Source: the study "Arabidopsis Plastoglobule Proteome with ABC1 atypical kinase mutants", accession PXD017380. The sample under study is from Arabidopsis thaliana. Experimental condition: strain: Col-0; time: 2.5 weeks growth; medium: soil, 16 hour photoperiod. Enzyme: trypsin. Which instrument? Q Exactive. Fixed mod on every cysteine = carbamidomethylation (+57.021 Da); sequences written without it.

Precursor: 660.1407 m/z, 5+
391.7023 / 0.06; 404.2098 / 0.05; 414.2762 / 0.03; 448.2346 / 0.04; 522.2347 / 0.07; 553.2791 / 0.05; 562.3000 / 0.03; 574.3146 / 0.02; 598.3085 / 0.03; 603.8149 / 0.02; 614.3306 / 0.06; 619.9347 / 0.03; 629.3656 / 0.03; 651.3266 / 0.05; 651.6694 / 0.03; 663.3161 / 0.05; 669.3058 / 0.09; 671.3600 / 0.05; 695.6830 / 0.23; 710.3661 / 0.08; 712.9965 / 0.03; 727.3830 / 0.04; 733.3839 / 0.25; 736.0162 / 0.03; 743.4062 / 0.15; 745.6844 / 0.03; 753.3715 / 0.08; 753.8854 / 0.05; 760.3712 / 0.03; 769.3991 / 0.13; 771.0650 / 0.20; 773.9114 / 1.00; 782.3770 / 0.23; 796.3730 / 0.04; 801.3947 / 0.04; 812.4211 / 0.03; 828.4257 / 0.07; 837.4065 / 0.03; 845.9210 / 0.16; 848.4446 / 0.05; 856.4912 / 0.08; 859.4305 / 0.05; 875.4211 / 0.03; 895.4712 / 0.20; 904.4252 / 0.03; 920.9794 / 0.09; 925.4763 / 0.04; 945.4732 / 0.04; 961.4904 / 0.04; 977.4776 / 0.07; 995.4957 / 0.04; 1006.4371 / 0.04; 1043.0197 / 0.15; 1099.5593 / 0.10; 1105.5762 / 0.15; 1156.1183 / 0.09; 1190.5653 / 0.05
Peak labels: y4 (404.2098); int PGTHE (522.2347); y16^3+ (614.3306); int PGTHEF (669.3058); y12^2+ (671.3600); y18^3+ (695.6830); y19^3+ (733.3839); y20^3+ (771.0650); b15-H2O^2+ (812.4211); y14^2+ (828.4257); y8 (848.4446); y16^2+ (920.9794); y9 (977.4776); y18^2+ (1043.0197); b10 (1099.5593); y10 (1105.5762); y20^2+ (1156.1183)
Ranked matches:
  GFPGTHEFLLLDEGKWQHVKETTEIAEGK | highly likely, 90%
Modifications: none | Molecular formula: C150H226N38O46 | Precursor mass error: +4.8 ppm | Bonds covered: 10 of 28